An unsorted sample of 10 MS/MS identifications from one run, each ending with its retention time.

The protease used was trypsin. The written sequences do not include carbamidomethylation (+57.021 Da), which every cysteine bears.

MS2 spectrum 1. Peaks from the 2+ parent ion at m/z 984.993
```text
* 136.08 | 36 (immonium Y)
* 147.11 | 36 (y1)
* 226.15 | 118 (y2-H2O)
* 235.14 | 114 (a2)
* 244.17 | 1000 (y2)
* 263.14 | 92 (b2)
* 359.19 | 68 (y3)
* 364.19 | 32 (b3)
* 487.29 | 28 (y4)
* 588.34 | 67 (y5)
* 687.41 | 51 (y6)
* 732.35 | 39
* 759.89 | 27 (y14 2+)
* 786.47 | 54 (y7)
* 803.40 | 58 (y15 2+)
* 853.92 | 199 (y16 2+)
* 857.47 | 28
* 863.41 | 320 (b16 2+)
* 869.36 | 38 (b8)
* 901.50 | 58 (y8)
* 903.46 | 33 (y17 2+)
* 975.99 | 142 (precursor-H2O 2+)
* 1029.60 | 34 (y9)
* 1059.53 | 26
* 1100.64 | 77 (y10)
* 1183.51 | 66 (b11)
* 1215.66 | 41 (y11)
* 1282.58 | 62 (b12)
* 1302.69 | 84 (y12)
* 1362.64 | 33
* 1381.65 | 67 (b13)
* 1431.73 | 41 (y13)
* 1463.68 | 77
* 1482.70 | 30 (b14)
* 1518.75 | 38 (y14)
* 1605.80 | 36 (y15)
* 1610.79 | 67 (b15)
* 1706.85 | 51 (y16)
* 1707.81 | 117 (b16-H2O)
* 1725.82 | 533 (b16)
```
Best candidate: YVTSSESDAKDVVTKDPK (99%)
Elution time: 30.4 minutes

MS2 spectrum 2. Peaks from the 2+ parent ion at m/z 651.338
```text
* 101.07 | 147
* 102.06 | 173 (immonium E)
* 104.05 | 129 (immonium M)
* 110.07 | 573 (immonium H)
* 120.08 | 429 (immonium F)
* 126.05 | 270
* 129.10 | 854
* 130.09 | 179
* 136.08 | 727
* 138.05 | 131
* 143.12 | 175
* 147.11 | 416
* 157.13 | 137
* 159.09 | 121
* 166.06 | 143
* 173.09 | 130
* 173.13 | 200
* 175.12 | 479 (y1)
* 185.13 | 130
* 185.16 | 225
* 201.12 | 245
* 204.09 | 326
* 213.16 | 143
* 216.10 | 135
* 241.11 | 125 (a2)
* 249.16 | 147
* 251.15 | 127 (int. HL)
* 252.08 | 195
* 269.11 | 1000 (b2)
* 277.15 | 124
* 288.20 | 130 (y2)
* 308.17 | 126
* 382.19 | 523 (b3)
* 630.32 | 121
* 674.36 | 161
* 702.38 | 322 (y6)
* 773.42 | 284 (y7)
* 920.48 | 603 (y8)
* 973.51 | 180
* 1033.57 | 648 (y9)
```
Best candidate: MHLFAPSTELR (99%)
Elution time: 65.3 minutes

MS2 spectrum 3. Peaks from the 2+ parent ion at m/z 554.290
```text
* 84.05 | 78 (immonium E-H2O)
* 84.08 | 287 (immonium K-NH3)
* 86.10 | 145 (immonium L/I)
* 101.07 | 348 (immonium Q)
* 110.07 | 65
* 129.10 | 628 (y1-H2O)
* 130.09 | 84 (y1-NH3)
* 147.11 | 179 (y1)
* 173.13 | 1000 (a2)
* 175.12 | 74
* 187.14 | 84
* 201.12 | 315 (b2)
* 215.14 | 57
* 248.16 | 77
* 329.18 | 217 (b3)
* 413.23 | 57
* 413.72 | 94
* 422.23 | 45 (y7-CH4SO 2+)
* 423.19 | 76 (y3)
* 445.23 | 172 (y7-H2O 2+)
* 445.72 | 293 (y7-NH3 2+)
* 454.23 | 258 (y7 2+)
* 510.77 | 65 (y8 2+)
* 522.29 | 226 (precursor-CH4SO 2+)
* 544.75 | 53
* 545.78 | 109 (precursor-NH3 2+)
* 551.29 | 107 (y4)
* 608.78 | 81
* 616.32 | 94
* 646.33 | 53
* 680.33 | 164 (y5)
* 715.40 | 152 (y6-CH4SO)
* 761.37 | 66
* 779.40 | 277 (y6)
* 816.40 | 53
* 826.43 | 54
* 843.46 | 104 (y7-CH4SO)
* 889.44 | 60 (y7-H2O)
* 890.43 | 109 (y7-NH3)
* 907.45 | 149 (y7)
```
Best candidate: SLQVEKM[+15.9949]EK (99%)
Elution time: 12.5 minutes

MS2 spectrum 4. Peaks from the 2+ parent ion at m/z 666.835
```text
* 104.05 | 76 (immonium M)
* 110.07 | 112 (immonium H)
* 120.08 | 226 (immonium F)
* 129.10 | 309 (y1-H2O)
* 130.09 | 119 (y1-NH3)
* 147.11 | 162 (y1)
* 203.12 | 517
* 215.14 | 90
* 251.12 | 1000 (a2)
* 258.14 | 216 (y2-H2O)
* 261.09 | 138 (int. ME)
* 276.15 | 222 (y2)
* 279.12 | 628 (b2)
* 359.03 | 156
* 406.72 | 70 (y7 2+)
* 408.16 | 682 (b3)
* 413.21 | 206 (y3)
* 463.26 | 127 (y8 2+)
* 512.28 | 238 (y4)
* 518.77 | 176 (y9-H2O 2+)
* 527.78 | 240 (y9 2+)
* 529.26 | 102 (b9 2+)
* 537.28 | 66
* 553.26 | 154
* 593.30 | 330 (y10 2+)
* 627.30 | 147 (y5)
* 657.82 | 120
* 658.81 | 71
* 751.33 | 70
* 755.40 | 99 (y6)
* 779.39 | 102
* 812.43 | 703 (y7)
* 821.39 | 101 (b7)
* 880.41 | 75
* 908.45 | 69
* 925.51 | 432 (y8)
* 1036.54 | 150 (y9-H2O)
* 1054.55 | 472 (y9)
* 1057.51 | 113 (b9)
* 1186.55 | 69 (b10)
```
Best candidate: FMEIGKDVHEK (99%)
Elution time: 33.3 minutes

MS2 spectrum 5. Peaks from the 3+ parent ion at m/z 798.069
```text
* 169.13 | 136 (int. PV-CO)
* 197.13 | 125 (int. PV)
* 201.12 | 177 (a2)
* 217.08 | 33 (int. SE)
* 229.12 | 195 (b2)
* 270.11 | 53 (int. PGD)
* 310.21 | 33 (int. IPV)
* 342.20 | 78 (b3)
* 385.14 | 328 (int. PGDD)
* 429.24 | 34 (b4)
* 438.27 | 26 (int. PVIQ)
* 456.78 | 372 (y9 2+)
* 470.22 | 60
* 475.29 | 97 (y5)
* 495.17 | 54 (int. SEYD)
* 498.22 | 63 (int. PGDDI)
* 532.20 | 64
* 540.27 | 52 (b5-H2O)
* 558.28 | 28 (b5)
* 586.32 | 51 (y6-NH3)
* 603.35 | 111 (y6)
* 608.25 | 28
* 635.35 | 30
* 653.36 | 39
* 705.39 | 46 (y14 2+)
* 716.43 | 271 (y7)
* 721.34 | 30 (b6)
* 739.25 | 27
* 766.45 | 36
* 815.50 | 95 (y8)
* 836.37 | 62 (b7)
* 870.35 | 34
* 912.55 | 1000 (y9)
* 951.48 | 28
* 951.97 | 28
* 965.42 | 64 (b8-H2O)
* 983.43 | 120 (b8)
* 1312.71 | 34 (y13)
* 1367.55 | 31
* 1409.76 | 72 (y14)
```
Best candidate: DLLSEYDFPGDDIPVIQGSALK (99%)
Elution time: 113.9 minutes

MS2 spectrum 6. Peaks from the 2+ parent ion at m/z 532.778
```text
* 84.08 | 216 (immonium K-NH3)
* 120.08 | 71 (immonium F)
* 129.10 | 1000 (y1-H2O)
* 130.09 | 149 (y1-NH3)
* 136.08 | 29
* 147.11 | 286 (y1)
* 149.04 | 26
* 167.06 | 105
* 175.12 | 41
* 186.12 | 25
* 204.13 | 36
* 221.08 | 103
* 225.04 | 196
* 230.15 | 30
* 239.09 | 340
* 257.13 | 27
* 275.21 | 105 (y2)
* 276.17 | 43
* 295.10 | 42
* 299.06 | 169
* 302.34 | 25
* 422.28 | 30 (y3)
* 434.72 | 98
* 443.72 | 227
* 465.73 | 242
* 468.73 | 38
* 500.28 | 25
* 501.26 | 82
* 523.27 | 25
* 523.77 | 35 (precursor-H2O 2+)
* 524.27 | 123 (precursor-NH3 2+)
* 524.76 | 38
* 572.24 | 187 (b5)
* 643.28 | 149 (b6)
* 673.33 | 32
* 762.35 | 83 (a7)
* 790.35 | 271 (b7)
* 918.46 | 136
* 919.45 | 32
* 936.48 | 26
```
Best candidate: RDANDAFKK (95%)
Elution time: 8.0 minutes

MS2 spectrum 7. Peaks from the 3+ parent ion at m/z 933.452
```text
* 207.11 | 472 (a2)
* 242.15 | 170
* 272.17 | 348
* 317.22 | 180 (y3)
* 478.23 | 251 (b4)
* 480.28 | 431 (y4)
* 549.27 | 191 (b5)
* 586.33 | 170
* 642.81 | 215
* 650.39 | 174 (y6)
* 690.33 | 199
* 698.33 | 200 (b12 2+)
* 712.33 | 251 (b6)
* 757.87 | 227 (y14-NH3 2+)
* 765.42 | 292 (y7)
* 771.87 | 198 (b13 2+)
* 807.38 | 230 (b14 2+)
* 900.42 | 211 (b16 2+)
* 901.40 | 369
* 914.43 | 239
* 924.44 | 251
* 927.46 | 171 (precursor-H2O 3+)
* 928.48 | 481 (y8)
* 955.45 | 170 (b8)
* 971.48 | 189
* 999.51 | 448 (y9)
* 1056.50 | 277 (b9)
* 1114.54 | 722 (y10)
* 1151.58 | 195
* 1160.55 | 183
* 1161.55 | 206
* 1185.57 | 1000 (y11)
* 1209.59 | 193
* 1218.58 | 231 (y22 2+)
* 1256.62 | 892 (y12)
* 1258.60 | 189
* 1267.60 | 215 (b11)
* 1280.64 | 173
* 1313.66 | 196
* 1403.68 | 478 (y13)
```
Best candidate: AYKDAYKDTPNQFAADAYDAVYAVK (99%)
Elution time: 93.7 minutes

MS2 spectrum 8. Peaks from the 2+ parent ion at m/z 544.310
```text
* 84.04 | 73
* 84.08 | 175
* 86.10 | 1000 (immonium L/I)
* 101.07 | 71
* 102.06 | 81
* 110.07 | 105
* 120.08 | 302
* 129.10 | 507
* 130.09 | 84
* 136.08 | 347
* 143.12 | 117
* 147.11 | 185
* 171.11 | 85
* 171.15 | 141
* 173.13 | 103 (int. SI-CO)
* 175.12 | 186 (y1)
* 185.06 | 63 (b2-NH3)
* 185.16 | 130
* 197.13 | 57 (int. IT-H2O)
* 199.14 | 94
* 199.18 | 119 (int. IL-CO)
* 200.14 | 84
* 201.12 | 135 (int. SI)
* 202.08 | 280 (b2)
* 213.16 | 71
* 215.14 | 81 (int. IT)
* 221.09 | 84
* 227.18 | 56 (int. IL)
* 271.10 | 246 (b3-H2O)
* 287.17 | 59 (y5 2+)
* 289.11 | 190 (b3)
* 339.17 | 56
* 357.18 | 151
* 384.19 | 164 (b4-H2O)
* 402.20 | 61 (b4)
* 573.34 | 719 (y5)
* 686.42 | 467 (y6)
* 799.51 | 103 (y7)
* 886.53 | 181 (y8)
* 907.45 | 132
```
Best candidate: SNSILPSITR (99%)
Elution time: 69.9 minutes

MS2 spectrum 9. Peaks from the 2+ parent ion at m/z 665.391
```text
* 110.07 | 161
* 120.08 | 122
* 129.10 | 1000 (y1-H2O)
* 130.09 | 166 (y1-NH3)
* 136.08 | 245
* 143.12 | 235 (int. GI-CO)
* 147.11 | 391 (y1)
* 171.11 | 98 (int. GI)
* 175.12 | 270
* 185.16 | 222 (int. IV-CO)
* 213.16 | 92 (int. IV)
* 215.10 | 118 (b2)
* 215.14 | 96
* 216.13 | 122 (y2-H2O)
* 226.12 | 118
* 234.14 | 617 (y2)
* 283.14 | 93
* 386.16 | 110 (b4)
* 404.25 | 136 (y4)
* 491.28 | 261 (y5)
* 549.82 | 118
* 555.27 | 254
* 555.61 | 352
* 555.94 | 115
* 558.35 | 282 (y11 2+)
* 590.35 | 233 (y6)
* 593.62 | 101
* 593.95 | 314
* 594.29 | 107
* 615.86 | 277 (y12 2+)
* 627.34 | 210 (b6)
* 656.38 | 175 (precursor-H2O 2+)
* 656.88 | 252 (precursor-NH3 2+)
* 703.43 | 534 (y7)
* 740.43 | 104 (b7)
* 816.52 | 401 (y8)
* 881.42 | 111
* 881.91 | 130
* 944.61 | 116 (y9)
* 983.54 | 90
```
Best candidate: VDGNKIIVSGISK (99%)
Elution time: 47.6 minutes

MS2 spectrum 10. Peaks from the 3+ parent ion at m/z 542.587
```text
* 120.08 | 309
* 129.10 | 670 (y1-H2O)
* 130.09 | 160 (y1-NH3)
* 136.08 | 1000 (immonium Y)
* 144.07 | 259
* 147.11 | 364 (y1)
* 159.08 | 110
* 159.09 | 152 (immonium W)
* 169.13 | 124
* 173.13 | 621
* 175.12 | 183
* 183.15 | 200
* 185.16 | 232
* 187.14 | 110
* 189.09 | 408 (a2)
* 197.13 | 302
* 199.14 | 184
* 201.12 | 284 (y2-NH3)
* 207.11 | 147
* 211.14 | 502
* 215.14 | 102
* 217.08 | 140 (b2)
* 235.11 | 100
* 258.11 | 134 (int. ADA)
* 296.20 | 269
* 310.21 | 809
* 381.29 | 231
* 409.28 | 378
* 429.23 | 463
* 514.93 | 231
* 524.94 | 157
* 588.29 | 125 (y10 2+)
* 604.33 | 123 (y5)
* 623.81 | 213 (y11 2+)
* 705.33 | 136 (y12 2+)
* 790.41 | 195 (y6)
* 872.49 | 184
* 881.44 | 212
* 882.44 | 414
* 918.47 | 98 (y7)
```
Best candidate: DTYADAAQWEEKAK (99%)
Elution time: 59.6 minutes